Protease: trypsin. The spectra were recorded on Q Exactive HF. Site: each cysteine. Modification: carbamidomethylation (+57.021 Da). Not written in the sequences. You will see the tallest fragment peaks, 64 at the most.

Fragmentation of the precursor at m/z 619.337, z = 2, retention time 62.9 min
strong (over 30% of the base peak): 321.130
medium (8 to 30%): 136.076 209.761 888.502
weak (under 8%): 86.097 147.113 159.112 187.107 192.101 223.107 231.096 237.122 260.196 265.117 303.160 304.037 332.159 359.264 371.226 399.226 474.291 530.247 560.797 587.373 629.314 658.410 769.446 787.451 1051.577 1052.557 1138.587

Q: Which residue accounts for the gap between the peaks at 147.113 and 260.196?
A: The gap amounts to 113.083; the matching residue is leucine or isoleucine (L/I) at residue mass 113.084.

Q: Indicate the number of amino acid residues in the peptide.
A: The peptide is 11 residues long.

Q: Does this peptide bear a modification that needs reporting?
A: The answer is no.

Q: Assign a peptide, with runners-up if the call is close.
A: {"VSYTEAIDVLK": 0.99}

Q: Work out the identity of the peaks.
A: 86.097 = imm. L/I | 136.076 = imm. Y | 147.113 = y(1) | 159.112 = a(2) | 187.107 = b(2) | 260.196 = y(2) | 332.159 = b(3)-H2O | 359.264 = y(3) | 474.291 = y(4) | 560.797 = y(10)-H2O^2+ | 587.373 = y(5) | 658.410 = y(6) | 769.446 = y(7)-H2O | 787.451 = y(7) | 888.502 = y(8) | 1138.587 = y(10)

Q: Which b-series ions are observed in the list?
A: b2.

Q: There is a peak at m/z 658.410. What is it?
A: What appears at m/z 658.410 is y(6), namely the last 6 residues (AIDVLK), charge 1+.

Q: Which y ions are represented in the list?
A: y1, y2, y3, y4, y5, y6, y7, y8 and y10.